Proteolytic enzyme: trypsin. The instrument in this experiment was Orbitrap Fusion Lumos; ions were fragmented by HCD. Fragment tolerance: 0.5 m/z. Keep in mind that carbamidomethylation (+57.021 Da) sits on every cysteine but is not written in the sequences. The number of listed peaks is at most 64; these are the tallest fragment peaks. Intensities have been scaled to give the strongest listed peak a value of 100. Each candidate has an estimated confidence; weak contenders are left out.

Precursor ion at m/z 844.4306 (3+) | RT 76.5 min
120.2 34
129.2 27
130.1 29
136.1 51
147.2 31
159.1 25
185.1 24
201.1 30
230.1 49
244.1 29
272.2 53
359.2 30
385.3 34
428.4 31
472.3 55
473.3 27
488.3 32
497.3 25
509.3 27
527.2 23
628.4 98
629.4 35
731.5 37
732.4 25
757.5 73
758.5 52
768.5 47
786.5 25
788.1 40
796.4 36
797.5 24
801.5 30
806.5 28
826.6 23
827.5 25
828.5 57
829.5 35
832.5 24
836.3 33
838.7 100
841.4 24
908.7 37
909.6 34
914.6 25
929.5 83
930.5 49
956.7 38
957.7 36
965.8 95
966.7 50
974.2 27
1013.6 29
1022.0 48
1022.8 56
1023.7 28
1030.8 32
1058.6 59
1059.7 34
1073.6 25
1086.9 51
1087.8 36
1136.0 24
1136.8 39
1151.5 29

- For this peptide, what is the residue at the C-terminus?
  Arginine (R).

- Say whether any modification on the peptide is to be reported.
  No modification to report.

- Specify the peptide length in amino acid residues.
  It has 23 residues.

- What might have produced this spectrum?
  ASPATVQWLLENYETAEGVSLPR (near certain)

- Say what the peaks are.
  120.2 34 ?
129.2 27 ?
130.1 29 ?
136.1 51 immonium Y
147.2 31 ?
159.1 25 ?
185.1 24 ?
201.1 30 ?
230.1 49 ?
244.1 29 ?
272.2 53 y2
359.2 30 ?
385.3 34 y3
428.4 31 ?
472.3 55 y4
473.3 27 ?
488.3 32 ?
497.3 25 ?
509.3 27 b6-H2O
527.2 23 b6
628.4 98 y6
629.4 35 y6+i
731.5 37 ?
732.4 25 ?
757.5 73 y7
758.5 52 ?
768.5 47 ?
786.5 25 ?
788.1 40 ?
796.4 36 ?
797.5 24 ?
801.5 30 ?
806.5 28 ?
826.6 23 ?
827.5 25 ?
828.5 57 y8
829.5 35 y8+i
832.5 24 ?
836.3 33 ?
838.7 100 parent-H2O^3
841.4 24 b8
908.7 37 ?
909.6 34 ?
914.6 25 ?
929.5 83 y9
930.5 49 y9+i
956.7 38 ?
957.7 36 ?
965.8 95 ?
966.7 50 ?
974.2 27 ?
1013.6 29 ?
1022.0 48 ?
1022.8 56 ?
1023.7 28 ?
1030.8 32 b19^2
1058.6 59 y10
1059.7 34 y10+i
1073.6 25 ?
1086.9 51 ?
1087.8 36 ?
1136.0 24 ?
1136.8 39 ?
1151.5 29 ?

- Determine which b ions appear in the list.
  b6, b8 and b19.